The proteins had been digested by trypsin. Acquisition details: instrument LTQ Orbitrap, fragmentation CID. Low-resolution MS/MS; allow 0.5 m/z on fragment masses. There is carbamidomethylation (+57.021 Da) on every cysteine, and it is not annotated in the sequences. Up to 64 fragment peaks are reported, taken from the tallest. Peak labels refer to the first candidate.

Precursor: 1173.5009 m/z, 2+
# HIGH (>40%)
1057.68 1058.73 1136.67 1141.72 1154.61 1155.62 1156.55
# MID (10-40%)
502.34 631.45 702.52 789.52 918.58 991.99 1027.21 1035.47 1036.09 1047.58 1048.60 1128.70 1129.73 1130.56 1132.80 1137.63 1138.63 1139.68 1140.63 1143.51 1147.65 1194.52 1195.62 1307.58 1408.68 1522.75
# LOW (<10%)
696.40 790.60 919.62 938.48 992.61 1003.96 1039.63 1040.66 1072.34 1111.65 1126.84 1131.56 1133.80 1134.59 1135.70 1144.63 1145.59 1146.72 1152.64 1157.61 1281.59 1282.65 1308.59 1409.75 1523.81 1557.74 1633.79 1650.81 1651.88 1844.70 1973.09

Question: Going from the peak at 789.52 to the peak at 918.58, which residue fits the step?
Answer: gap=129.06; residue=glutamate (E); residue mass=129.04

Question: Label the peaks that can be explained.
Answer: 789.52 y7, 1047.58 y9, 1035.47 y18²⁺, 1194.52 y10, 1522.75 y13, 1408.68 y12, 702.52 y6, 1307.58 y11, 1195.62 y10 13C, 918.58 y8, 502.34 y4, 991.99 y17²⁺, 631.45 y5, 1048.60 y9 13C, 1633.79 y14-NH3, 919.62 y8 13C, 1308.59 y11 13C, 1650.81 y14, 790.60 y7 13C, 1557.74 b13, 938.48 b8, 1973.09 b17, 1651.88 y14 13C, 1409.75 y12 13C, 1152.64 b10, 1039.63 b9, 1282.65 b11-NH3, 1523.81 y13 13C, 1844.70 b16, 696.40 b6, 1281.59 b11-H2O

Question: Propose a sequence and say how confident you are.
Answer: LYSCGDQNTLM(ox)EESAEQAQR
Estimated confidence: 99%

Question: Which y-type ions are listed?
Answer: y4, y5, y6, y7, y8, y9, y10, y11, y12, y13, y14, y17 and y18.

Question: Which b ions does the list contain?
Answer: b6, b8, b9, b10, b13, b16 and b17.